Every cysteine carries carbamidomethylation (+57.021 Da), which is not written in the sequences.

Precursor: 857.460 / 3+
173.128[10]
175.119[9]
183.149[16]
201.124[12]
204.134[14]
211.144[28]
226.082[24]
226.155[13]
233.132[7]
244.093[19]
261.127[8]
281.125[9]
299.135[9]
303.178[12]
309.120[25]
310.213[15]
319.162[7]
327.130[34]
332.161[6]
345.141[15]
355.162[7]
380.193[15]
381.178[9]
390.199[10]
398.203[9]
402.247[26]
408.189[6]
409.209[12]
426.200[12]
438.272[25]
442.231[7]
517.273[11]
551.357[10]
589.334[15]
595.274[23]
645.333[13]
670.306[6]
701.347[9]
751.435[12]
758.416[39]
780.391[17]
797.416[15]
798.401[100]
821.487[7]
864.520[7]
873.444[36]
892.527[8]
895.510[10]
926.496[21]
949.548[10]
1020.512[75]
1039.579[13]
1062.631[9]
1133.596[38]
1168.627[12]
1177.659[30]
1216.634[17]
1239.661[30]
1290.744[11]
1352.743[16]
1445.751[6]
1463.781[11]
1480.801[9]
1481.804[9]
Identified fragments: {"175.119": "y1 +R", "303.178": "y3 +GA", "402.247": "y4 +V", "517.273": "y5 +D", "645.333": "y6 +Q", "758.416": "y7 +L", "873.444": "y8 +D", "1020.512": "y9 +F", "1133.596": "y10 +I", "226.155": "b2 +KP", "821.487": "b7", "892.527": "b8 +A", "949.548": "b9 +G", "1062.631": "b10 +I", "1177.659": "b11 +D", "589.334": "b11^2", "1290.744": "b12 +I", "1216.634": "y11-CH4SO", "355.162": "int(PEQ)", "442.231": "int(EQLA)"}
Top candidate: KPKPEQLAGIDIM[Oxidation]IFDLQDVGAR
Estimated confidence: 99%
Modifications: oxidation on M13
Elemental formula: C114H188N30O35S
Explained intensity: 36%
Cleavages seen: 16 of 22
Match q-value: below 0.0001
Observed mass: 2569.358 Da
Stretches of unproven order: K1-P2, K3-L7, G21-A22

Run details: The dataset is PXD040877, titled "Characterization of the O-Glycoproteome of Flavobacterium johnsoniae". Source organism: Flavobacterium johnsoniae UW101. Conditions of this sample: strain: UW101; extract: SDS-PAGE gel bands, trypsin digest. The protease here was trypsin. MS/MS acquired on Orbitrap Fusion Lumos.